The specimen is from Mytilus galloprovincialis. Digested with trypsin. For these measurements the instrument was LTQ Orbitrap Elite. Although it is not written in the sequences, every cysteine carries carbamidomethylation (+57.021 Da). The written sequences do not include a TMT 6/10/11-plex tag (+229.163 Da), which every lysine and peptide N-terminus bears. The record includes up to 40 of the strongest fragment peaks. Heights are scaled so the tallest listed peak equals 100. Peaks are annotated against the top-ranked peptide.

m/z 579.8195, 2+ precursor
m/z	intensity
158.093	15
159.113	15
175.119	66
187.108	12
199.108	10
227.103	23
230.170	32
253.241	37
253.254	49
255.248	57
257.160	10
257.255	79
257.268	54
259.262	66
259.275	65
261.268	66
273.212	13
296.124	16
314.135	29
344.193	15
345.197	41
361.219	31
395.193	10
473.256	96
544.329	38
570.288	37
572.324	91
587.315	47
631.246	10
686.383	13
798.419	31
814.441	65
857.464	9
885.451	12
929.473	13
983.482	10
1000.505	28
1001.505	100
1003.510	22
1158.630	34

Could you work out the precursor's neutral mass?
The expression (m/z − 1.00728) × 2 evaluates to 1157.624 Da.

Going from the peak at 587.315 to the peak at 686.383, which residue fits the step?
For a gap of 99.068, the match is valine (V), with residue mass 99.068.

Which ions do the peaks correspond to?
158.093 (y1-NH3); 159.113 (internal SV-CO); 175.119 (y1); 187.108 (internal SV); 199.108 (internal PE-CO); 227.103 (internal PE); 230.170 (tag ion); 257.160 (y2-NH3); 296.124 (internal PES-H2O); 314.135 (internal PES); 344.193 (y3-NH3); 345.197 (b1); 361.219 (y3); 473.256 (b2); 544.329 (a3); 570.288 (y5-NH3); 572.324 (b3); 587.315 (y5); 686.383 (y6); 798.419 (b5); 814.441 (y7); 885.451 (b6); 1158.630 (p)

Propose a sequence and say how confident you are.
  DQVPESVR - high, 99%

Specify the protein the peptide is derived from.
Vitellogenin (MGAL_10B083961, A0A8B6F3S5), residues 831 to 838.

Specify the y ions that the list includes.
y1, y3, y5, y6 and y7.

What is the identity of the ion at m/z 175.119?
Ion y1 is the peak at m/z 175.119: the last residue (R), charge 1+.